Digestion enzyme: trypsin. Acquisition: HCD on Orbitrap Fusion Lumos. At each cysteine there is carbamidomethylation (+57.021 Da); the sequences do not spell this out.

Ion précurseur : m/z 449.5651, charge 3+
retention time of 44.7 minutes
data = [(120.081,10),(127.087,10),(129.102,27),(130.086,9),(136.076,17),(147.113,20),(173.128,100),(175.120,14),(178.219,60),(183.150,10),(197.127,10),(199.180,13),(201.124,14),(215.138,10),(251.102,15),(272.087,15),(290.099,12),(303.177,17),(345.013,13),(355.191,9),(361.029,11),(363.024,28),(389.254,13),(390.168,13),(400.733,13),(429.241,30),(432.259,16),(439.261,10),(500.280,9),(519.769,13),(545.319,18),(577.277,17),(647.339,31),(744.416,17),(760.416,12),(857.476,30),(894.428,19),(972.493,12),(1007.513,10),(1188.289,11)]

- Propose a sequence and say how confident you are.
  SISSDPLEEK[GG]K (prob. 0.99)

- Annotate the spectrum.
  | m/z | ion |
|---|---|
| 147.11 | y1 |
| 389.25 | y2 |
| 647.34 | y4 |
| 760.42 | y5 |
| 857.48 | y6 |
| 429.24 | y6++ |
| 972.49 | y7 |
| 201.12 | b2 |
| 129.10 | y1-H2O |
| 130.09 | y1-NH3 |
| 500.28 | y3-H2O |
| 173.13 | a2 |
| 272.09 | int. SSD-H2O |
| 290.10 | int. SSD |

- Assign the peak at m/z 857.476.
  m/z 857.476 represents y6, namely the last 6 residues (PLEEKK), charge 1+.

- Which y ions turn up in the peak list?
  y1, y2, y4, y5, y6 and y7.

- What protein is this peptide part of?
  Structure-specific endonuclease subunit SLX4 (SLX4, Q8IY92), residues 1170 to 1180.